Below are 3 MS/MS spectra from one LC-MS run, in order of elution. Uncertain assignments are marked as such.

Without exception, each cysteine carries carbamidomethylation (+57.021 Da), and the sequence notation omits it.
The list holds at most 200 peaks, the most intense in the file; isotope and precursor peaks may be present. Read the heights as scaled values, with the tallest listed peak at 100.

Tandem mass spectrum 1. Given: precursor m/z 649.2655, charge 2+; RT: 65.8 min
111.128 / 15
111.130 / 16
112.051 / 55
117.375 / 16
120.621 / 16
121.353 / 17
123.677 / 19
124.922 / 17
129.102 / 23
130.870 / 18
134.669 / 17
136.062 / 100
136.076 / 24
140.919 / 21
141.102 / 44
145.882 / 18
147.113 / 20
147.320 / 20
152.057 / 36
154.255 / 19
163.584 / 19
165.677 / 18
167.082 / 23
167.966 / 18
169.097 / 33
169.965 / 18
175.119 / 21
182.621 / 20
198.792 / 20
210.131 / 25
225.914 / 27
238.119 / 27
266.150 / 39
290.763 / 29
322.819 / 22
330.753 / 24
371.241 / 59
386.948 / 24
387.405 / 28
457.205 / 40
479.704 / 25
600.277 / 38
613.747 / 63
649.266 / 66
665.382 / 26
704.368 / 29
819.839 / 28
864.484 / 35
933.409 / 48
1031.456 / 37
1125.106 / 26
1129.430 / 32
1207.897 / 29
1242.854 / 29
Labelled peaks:
y1 +R: 175.119
y3 +PV: 371.241
y9: 1129.430
y10++ +P: 613.747
b2 +AP: 169.097
b3 +P: 266.150
y9-H3PO4: 1031.456
a2: 141.102
precursor-H3PO4++: 600.277
precursor++: 649.266
Ranking: {"APPDS[Phospho]PTT[Phospho]PVR": "70%", "APPDS[Phospho]PT[Phospho]TPVR": "25%"}
The peaks do not settle the modification site.

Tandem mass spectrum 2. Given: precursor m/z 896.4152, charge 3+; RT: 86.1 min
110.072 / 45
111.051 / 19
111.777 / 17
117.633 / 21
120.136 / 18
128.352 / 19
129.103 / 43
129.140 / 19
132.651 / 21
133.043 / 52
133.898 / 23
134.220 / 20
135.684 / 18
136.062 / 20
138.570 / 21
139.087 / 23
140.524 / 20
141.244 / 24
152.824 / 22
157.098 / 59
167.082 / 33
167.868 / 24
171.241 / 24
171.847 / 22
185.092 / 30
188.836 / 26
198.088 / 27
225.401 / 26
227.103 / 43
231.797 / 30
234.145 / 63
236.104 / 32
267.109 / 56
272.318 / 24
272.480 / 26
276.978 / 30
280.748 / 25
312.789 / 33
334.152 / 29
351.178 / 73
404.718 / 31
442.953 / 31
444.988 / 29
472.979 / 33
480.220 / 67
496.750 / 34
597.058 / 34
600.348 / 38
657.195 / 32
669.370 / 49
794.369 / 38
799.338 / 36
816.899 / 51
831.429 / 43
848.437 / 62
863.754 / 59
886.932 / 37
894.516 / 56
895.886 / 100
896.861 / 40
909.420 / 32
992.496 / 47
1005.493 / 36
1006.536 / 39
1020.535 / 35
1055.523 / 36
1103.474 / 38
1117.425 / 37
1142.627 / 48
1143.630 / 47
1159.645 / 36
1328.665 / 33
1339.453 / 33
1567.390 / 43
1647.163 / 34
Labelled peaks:
y5: 600.348
y8 +PKS[Phospho]: 992.496
y8++: 496.750
b3 +VNH: 351.178
b4 +E: 480.220
y6-H3PO4: 669.370
y8-H3PO4: 894.516
y21-H3PO4++: 1055.523
b3-NH3: 334.152
precursor-H3PO4+++: 863.754
imm. H: 110.072
Ranking: {"VNHEPEPASGAS[Phospho]PGATIPKS[Phospho]PSQLR": "45%", "VNHEPEPAS[Phospho]GASPGATIPKS[Phospho]PSQLR": "10%", "VNHEPEPASGASPGAT[Phospho]IPKS[Phospho]PSQLR": "5%", "anything else": "40%"}
The peaks do not settle the modification site.

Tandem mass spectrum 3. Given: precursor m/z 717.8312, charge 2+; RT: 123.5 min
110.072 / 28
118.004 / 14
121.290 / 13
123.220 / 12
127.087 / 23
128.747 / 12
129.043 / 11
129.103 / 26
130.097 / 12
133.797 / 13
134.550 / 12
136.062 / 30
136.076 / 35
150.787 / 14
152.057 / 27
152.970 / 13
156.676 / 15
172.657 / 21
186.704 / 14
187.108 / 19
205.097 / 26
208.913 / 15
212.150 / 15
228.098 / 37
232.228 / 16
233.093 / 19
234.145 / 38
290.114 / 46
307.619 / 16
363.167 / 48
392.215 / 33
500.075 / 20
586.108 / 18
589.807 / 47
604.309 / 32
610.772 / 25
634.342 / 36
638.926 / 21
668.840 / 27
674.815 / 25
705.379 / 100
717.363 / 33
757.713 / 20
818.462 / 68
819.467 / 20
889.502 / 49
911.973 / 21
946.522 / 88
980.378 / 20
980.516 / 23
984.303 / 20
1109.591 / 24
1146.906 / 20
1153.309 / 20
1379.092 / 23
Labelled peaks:
y2 +SK: 234.145
y4 +SA: 392.215
y6 +EI: 634.342
y7 +A: 705.379
y8 +L: 818.462
y9 +A: 889.502
y10 +G: 946.522
y11 +Y: 1109.591
y1-H2O: 129.103
y12-H3PO4++: 589.807
b3-H3PO4: 228.098
precursor-H3PO4++: 668.840
imm. Y: 136.076
y8 isotope: 819.467
Ranking: {"TGS[Phospho]YGALAEISASK": "85%", "T[Phospho]GSYGALAEISASK": "15%"}
The peaks do not settle the modification site.

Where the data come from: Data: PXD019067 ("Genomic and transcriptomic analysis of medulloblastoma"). The sample was taken from Mus musculus. Sample conditions: material: cerebellar neural progenitor cells (primary culture); extract: phosphopeptides. Enzymatic digestion was performed using trypsin. These spectra were measured on LTQ Orbitrap Elite.